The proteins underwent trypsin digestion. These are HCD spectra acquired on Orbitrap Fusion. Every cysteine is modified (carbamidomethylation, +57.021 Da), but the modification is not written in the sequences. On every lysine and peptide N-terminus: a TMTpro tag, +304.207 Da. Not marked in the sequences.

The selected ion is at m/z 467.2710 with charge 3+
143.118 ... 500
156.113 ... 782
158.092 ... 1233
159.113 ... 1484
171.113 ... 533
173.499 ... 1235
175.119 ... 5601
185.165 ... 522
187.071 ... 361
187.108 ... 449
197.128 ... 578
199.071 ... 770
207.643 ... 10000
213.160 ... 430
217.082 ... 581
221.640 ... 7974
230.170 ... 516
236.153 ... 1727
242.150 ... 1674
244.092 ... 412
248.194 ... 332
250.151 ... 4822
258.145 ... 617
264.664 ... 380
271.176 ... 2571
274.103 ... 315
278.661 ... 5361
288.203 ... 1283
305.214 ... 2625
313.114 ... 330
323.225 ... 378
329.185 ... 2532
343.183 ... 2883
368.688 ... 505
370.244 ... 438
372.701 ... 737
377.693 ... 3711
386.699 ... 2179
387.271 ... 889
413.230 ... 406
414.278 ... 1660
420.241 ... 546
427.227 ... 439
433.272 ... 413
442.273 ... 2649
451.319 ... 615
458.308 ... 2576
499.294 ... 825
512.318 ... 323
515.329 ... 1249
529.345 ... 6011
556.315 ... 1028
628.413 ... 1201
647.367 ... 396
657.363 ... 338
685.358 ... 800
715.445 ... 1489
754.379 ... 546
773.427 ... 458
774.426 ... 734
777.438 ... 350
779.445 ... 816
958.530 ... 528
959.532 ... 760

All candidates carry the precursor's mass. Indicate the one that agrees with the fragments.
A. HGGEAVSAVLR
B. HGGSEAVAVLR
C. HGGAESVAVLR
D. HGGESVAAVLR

D, sequence HGGESVAAVLR. Looking at matched b and y ions, we get 14 for A, 13 for B, 11 for C and 17 for D.

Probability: 0.99
Fragment matches: b1++ (221.640), y5 (529.345), y1 (175.119), b3++ (278.661), b2++ (250.151), b5-H2O++ (377.693), b4++ (343.183), b1 (442.273), tag ion (305.214), y4 (458.308), y2-NH3 (271.176), b5++ (386.699), internal-VAA (242.150), a1 (414.278), y7 (715.445), internal-SV-CO (159.113), y2 (288.203), y1-NH3 (158.092), y6 (628.413), b3 (556.315), y3 (387.271), b2 (499.294), b4 (685.358), internal-ES-H2O (199.071), internal-SVA (258.145), internal-ES (217.082), b5-H2O (754.379), internal-VA (171.113), y10 (958.530), internal-VL-CO (185.165), internal-VA-CO (143.118), internal-SV (187.108), b6-H2O++ (427.227), y3-NH3 (370.244), internal-VL (213.160), internal-GGE (244.092), internal-GE (187.071), a4 (657.363), y5-NH3 (512.318), internal-GES (274.103)